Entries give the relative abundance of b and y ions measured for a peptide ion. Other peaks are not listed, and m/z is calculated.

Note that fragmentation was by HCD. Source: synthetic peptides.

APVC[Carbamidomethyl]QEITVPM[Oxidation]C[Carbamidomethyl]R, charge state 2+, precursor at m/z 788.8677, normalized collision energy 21
[
[169.097,5] b2
[175.119,1] y1
[268.166,4] b3
[428.196,5] b4
[482.185,2] y3
[556.255,5] b5
[579.238,100] y4
[655.289,8] y10²⁺
[678.306,13] y5
[685.297,11] b6
[704.823,1] y11²⁺
[753.349,12] y12²⁺
[779.354,29] y6
[798.381,19] b7
[892.438,11] y7
[899.429,7] b8
[998.498,36] b9
[1021.481,9] y8
[1095.550,1] b10
[1149.539,6] y9
[1309.570,6] y10
[1408.638,2] y11
]

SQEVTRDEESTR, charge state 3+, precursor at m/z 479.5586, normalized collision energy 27
[
[175.119,1] y1
[182.103,1] y3²⁺
[216.098,24] b2
[246.624,1] y4²⁺
[276.167,1] y2
[345.140,4] b3
[351.182,1] b6²⁺
[363.199,3] y3
[408.696,1] b7²⁺
[444.209,1] b4
[446.710,3] y7²⁺
[473.217,1] b8²⁺
[492.241,2] y4
[497.233,16] y8²⁺
[545.257,1] b5
[546.768,28] y9²⁺
[611.289,100] y10²⁺
[621.284,1] y5
[675.318,2] y11²⁺
[736.311,1] y6
[816.385,1] b7
]

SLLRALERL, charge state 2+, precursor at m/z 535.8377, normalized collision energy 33
[
[132.102,96] y1
[201.123,100] b2
[288.203,52] y2
[470.290,62] b8²⁺
[601.367,65] y5
[783.472,96] b7
]

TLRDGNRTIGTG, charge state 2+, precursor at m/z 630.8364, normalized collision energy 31
[
[177.087,27] y2
[215.139,39] b2
[234.108,17] y3
[371.240,24] b3
[407.220,29] b7²⁺
[457.744,32] b8²⁺
[486.267,79] b4
[523.771,25] y10²⁺
[580.313,33] y11²⁺
[593.320,18] b11²⁺
[657.331,18] b6
[775.406,100] y8
[890.433,93] y9
]

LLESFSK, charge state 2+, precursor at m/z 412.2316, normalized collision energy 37
[
[147.113,34] y1
[227.175,14] b2
[234.145,100] y2
[381.213,33] y3
[468.245,38] y4
[597.288,38] y5
[710.372,22] y6
]